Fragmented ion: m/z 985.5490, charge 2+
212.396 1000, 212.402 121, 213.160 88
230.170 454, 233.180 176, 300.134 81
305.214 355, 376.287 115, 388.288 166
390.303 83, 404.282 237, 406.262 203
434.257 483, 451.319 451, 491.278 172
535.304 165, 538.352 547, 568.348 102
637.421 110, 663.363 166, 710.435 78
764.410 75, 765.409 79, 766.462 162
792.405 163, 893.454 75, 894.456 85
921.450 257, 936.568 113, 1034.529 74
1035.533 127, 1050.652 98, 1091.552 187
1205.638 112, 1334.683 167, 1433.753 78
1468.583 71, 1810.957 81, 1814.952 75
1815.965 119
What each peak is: 451.319 = y1 +K(tmtpro), 538.352 = y2 +S, 637.421 = y3 +V, 766.462 = y4 +E, 936.568 = y6 +GL, 434.257 = b1 +(tmtpro)-E, 535.304 = b2 +T, 663.363 = b3 +Q, 792.405 = b4 +E, 921.450 = b5 +E, 1034.529 = b6 +L, 1091.552 = b7 +G, 406.262 = a1, 764.410 = a4, 893.454 = a5, 305.214 = whole tag, 894.456 = a5 iso1
Interpretation: (tmtpro)-ETQEELGLEVSK(tmtpro)
Confidence: 0.99
Explained intensity: 49%
Backbone bonds with an ion: 11 of 11
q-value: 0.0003

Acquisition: Species sampled: Rattus norvegicus. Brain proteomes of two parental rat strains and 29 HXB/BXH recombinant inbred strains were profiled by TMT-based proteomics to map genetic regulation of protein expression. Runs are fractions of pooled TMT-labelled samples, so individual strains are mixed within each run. Conditions of this sample: material: whole brain. Protein digestion was performed with trypsin. The fragmentation method was HCD, and the measurements were made on Orbitrap Fusion.